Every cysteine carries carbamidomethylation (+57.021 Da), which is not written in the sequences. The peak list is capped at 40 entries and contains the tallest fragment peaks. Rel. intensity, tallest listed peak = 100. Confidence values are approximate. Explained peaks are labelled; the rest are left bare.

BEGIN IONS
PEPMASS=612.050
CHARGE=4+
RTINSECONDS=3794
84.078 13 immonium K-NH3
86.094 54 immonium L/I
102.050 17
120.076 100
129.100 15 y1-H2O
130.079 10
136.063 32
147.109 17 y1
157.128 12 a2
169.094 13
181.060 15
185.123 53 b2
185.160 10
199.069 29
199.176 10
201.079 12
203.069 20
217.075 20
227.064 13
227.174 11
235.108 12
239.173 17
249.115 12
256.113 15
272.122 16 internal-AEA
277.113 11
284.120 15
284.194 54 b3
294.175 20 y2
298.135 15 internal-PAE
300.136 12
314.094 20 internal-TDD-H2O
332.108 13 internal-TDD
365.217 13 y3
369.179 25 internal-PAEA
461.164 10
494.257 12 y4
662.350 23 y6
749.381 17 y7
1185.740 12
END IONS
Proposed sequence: IAVLITDDFEDSEFTSPAEAFK (strong)
Modifications: none; Molecular formula: C111H165N23O39; Theoretical neutral mass: 2444.1635 Da; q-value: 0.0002

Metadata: Protease for the digest: trypsin.